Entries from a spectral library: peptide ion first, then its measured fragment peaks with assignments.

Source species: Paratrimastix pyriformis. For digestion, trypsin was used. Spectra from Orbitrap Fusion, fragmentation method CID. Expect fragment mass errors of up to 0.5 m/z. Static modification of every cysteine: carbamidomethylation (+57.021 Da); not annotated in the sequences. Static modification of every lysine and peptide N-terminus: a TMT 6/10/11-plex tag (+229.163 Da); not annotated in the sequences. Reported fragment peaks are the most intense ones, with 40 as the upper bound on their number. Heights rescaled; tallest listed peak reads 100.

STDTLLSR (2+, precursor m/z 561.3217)
> 175.25/12% y1
> 230.25/14%
> 245.27/8%
> 317.17/5% b1
> 352.27/6%
> 401.32/17%
> 418.21/6% b2
> 515.60/7%
> 530.21/5%
> 532.36/5%
> 533.25/98% b3
> 534.14/7% b3 isotope
> 539.28/39%
> 540.29/15%
> 543.34/10%
> 545.29/6%
> 546.42/10%
> 552.30/69% prec-H2O++
> 553.58/5%
> 555.13/6%
> 589.29/100% y5
> 590.18/7% y5 isotope
> 599.51/5%
> 634.41/10% b4
> 721.31/24%
> 747.33/29% b5
> 762.62/5%
> 764.31/6%
> 805.51/10% y7
> 834.40/18%
> 860.45/23% b6
> 892.46/17%
> 929.33/6%
> 947.62/26% b7
> 948.99/6%
> 963.60/18%
> 964.56/12%
> 965.41/20%
> 966.49/29%
> 967.67/16%
Confidence: 0.99